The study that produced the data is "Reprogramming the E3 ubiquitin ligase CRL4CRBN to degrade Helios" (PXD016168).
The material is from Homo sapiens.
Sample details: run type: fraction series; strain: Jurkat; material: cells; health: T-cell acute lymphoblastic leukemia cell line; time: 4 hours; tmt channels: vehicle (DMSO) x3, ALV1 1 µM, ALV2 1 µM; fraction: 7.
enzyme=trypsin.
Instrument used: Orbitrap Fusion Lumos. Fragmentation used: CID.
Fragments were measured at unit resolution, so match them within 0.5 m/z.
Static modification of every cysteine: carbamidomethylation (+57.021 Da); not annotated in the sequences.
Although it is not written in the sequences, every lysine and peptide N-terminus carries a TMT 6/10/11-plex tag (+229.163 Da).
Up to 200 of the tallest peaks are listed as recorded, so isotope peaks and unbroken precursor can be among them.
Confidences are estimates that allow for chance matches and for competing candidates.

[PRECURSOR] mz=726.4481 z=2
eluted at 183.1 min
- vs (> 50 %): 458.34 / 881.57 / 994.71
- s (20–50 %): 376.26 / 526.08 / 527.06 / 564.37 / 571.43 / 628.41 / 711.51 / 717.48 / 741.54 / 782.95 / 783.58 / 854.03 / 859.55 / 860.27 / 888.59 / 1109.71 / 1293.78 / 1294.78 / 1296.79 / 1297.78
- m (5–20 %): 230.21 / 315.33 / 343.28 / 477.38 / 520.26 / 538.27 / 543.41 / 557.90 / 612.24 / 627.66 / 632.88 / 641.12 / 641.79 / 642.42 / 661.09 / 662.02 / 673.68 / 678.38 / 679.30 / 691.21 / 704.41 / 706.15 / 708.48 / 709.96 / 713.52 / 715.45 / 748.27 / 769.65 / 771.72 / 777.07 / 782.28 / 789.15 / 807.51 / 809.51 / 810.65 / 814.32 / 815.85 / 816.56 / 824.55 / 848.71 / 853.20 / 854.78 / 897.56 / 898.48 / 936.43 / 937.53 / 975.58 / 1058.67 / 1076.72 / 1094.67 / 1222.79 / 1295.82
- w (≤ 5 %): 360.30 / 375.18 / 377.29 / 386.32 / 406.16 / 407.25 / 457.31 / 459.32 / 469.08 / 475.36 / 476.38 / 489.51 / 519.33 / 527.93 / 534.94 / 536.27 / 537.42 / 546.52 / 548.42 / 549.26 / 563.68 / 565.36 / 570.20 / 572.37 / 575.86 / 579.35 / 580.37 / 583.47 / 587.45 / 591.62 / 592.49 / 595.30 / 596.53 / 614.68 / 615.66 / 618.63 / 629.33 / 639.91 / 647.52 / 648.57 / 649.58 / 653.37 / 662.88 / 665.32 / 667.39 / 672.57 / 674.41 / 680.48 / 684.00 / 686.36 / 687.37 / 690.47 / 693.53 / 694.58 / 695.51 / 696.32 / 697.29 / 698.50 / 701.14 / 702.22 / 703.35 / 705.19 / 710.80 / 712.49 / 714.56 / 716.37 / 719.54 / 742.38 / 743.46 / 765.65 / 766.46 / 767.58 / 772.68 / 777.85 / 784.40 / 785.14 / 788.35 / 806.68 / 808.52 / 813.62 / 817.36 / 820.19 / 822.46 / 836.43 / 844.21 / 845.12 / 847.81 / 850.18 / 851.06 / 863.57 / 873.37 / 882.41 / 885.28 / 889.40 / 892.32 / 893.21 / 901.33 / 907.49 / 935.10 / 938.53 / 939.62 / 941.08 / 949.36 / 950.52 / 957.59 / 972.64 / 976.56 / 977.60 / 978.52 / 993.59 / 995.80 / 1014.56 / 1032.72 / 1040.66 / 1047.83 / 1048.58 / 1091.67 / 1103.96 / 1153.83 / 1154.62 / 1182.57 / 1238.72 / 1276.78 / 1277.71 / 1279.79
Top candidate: LDLGLFSTK (prob. 0.99)
Mods: only the fixed ones
Mass error: +1.1 ppm
Bonds covered: 8 of 8
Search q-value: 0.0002
Measured neutral mass: 1450.882 Da
Order taken from the database: none
Explained peaks:
mz,ion
458.34,b2
994.71,y7
881.57,y6
711.51,y4
1109.71,y8
564.37,y3
628.41,b4
741.54,b5
888.59,b6
571.43,b3
717.48,prec-H2O(2+)
376.26,y1
824.55,y5
477.38,y2
343.28,b1
713.52,a5
975.58,b7
1058.67,b8-H2O
1076.72,b8
807.51,y5-NH3
543.41,a3
315.33,a1
995.80,y7 isotope
377.29,y1 isotope
712.49,y4 isotope
957.59,b7-H2O
1091.67,y8-H2O
882.41,y6 isotope
742.38,b5 isotope
629.33,b4 isotope
572.37,b3 isotope
889.40,b6 isotope
565.36,y3 isotope